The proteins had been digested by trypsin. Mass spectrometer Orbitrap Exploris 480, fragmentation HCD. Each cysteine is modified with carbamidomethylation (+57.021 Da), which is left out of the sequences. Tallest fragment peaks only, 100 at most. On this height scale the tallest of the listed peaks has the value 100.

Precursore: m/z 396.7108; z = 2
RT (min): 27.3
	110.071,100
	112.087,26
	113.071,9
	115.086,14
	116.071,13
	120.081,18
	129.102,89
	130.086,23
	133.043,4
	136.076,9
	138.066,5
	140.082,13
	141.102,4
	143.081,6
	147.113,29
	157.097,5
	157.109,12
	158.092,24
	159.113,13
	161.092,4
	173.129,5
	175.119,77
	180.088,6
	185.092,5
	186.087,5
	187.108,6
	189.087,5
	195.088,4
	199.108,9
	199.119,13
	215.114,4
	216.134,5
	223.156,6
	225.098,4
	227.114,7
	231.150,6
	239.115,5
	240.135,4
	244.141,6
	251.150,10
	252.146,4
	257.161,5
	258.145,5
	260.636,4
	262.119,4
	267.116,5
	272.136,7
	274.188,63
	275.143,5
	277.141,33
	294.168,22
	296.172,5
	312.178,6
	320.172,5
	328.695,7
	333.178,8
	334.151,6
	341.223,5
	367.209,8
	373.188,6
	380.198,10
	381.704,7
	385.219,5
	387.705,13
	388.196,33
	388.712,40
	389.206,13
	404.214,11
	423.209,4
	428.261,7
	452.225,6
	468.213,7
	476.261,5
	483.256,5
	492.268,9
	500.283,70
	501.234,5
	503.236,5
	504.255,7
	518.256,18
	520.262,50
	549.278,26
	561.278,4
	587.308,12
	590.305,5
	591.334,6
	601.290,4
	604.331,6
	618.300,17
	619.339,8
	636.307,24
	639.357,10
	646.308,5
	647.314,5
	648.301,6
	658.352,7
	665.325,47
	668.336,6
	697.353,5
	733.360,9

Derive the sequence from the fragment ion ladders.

With m/z 396.7108 and charge 2+, the precursor has a neutral mass of 791.407 Da.

We read the y series from the C-terminus, starting from water plus a proton (19.018):
y1 175.119: +156.101 = R
y ion 452.225: +277.106 = a gap that could be N + Y
y ion 549.278: +97.053 = P
y ion 636.307: +87.029 = S
MH+ minus the last y ion: 156.11 = R

The b ions, taken from the N-terminus, build up from a proton (1.007):
b2 244.141: +243.134 = a gap that could be D + K, or R + S
b4 504.255: +260.114 = a gap that could be L/I + M(+15.99), or P + Y
b5 561.278: +57.023 = G
b6 618.300: +57.022 = G
What is left from the last b ion to MH+ less water: 156.10 = R

From b 504.255, y 452.225 and the neutral mass: 163.06 = Y

The peptide in the match is RSPYGGR, at 791.404 Da by calculation.

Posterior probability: 99%
Peak identities: 112.087 = Imm-R-NH3, 136.076 = Imm-Y, 157.109 = y1-H2O, 158.092 = y1-NH3, 175.119 = y1, 215.114 = y2-NH3, 227.114 = b2-NH3, 244.141 = b2, 272.136 = y3-NH3, 275.143 = y5++, 387.705 = p-H2O++, 388.196 = p-NH3++, 452.225 = y4, 476.261 = a4, 504.255 = b4, 549.278 = y5, 561.278 = b5, 590.305 = a6, 618.300 = b6, 636.307 = y6